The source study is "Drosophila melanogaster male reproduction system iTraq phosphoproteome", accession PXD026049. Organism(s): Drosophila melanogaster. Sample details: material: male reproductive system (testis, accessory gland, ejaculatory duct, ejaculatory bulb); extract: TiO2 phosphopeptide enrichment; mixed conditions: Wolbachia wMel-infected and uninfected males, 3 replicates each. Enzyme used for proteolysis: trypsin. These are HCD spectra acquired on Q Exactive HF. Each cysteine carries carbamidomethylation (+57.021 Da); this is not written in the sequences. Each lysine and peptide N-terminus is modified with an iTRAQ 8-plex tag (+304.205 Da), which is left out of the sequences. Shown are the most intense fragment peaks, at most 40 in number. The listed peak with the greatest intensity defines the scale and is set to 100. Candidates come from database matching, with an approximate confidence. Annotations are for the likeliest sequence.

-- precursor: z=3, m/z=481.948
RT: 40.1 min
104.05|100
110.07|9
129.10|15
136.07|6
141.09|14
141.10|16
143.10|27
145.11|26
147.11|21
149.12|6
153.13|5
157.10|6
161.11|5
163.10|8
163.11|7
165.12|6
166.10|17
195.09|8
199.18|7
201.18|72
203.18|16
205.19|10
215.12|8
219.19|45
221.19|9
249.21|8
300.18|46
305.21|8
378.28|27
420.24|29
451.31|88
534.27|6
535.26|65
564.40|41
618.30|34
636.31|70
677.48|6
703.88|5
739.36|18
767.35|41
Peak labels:
  104.05 M immonium
  305.21 tag ion
  420.24 b1
  451.31 y1
  535.26 b2
  564.40 y2
  618.30 b3-H2O
  636.31 b3
  677.48 y3
  739.36 a4
  767.35 b4
Candidates, best first:
  DDTMLLK - 0.99
Modified residues: only the fixed ones
Chemical formula: C49[13C]14H110N14[15N]2O19S
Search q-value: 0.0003
Organism: Drosophila melanogaster
Precursor neutral mass: 1442.822 Da
Order not fixed by the main ion series: none